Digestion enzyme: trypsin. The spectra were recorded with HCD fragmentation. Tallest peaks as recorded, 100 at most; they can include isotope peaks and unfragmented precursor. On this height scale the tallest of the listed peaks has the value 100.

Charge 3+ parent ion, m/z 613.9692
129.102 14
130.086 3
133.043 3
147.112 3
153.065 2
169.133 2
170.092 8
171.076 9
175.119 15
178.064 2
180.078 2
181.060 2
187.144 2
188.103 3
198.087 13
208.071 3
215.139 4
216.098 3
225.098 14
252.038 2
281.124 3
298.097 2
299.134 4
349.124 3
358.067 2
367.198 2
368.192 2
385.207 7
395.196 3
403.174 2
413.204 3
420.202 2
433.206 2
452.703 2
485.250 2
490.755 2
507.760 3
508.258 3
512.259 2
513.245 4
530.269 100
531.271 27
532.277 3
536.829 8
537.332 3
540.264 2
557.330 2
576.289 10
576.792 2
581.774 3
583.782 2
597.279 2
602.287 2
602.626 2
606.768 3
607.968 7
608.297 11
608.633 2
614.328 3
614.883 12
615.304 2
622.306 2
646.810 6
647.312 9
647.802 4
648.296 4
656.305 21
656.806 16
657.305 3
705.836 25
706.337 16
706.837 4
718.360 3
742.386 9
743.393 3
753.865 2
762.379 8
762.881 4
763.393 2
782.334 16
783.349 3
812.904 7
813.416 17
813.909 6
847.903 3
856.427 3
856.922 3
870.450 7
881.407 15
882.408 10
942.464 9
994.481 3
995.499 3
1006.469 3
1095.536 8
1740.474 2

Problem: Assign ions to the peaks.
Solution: 175.119 y1 +R, 530.269 y5, 507.760 y9²⁺, 576.289 y10²⁺ +H, 656.305 y11²⁺ +C[Carbamidomethyl], 705.836 y12²⁺ +V, 762.379 y13²⁺ +I, 812.904 y14²⁺ +T, 856.427 y15²⁺ +S, 216.098 b2 +QS, 512.259 y5-H2O, 513.245 y5-NH3, 753.865 y13-NH3²⁺, 847.903 y15-NH3²⁺, 198.087 b2-H2O, 299.134 b3-H2O, 413.204 b4-NH3, 646.810 b11-H2O²⁺, 188.103 a2, 607.968 precursor-H2O³⁺, 608.297 precursor-NH3³⁺, 187.144 int TI-CO, 215.139 int TI, 298.097 int C[Carbamidomethyl]H, 485.250 int NRVD, 133.043 immonium C(cam), 508.258 y9²⁺ isotope, 531.271 y5 isotope, 532.277 y5 2nd isotope, 576.792 y10²⁺ isotope, 608.633 precursor-NH3³⁺ isotope, 647.312 b11-H2O²⁺ isotope, 656.806 y11²⁺ isotope, 657.305 y11²⁺ 2nd isotope, 706.337 y12²⁺ isotope, 706.837 y12²⁺ 2nd isotope, 762.881 y13²⁺ isotope, 856.922 y15²⁺ isotope

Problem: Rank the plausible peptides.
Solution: QSTIVC[Carbamidomethyl]HNRVDPNGSR (confidence 0.99)

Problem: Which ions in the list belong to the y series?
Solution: y1, y5, y9, y10, y11, y12, y13, y14 and y15.